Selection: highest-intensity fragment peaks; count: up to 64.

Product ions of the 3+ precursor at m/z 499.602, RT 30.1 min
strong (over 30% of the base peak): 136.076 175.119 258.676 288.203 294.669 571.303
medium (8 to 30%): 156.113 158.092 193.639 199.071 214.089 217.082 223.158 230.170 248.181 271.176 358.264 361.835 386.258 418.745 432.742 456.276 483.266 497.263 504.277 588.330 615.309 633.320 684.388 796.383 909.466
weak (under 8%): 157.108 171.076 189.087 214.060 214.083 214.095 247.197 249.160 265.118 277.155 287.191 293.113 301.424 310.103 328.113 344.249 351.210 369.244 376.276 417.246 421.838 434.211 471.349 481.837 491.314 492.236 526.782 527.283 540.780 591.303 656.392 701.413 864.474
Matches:
* [TMT6plex]-RSDLYESELR (prob. 0.99)
Monoisotopic mass: 1495.7834 Da
Explained intensity: 73%
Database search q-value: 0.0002
Species: Mus musculus
Assignments:
  136.076 imm Y
  294.669 b3++
  571.303 b3-NH3
  175.119 y1
  288.203 y2
  504.277 y4
  158.092 y1-NH3
  684.388 b4-NH3
  633.320 y5
  271.176 y2-NH3
  497.263 b6++
  796.383 y6
  230.170 cleaved tag
  588.330 b3
  217.082 internal ES
  909.466 y7
  615.309 y5-H2O
  193.639 b1++
  432.742 b5++
  199.071 internal ES-H2O
  456.276 b2-NH3
  293.113 internal YE
  540.780 b7++
  249.160 internal LY-CO
  351.210 b4++
  864.474 b5
  265.118 internal YE-CO
  277.155 internal LY
  701.413 b4
  189.087 internal ES-CO
  157.108 y1-H2O
  417.246 y3

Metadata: The sample was taken from Mus musculus. The sample: run type: fraction series; material: hippocampus; time: 12 months of age; extract: RIPA-insoluble fraction (8 M urea, 2% SDS); tmt mix: wild type and N40K transgenic; fraction: 25. The peptides result from digestion with trypsin. Instrument = Q Exactive HF; fragmentation = HCD.